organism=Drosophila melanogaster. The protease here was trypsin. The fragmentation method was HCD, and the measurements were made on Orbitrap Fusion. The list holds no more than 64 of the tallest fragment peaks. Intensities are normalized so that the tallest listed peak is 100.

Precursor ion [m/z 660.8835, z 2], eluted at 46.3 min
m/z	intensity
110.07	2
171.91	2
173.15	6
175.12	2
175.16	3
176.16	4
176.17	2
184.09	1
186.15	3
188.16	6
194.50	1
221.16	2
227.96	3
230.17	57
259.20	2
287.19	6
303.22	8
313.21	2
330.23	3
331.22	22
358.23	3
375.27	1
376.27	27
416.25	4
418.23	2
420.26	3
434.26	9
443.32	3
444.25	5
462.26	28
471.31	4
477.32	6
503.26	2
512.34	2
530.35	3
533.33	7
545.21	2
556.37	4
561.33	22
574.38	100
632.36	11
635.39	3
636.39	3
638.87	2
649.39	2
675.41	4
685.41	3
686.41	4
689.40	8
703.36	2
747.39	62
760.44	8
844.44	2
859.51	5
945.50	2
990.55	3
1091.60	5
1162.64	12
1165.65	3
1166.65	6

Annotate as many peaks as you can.
376.27 y1 | 477.32 y2 | 574.38 y3 | 689.40 y4 | 760.44 y5 | 859.51 y6 | 990.55 y7 | 331.22 b1 | 462.26 b2 | 561.33 b3 | 632.36 b4 | 747.39 b5 | 844.44 b6 | 945.50 b7 | 556.37 y3-H2O | 444.25 b2-H2O | 303.22 a1 | 434.26 a2 | 533.33 a3 | 230.17 tag ion

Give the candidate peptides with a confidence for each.
#1 (+229.16)-TMVADPTK(+229.16) (prob. 0.99)

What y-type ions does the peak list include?
y1, y2, y3, y4, y5, y6 and y7.

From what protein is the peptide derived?
Peroxiredoxin 2 (Prx2, Q9V3P0), residues 178 to 185; it is shared, with other genes numbering 1.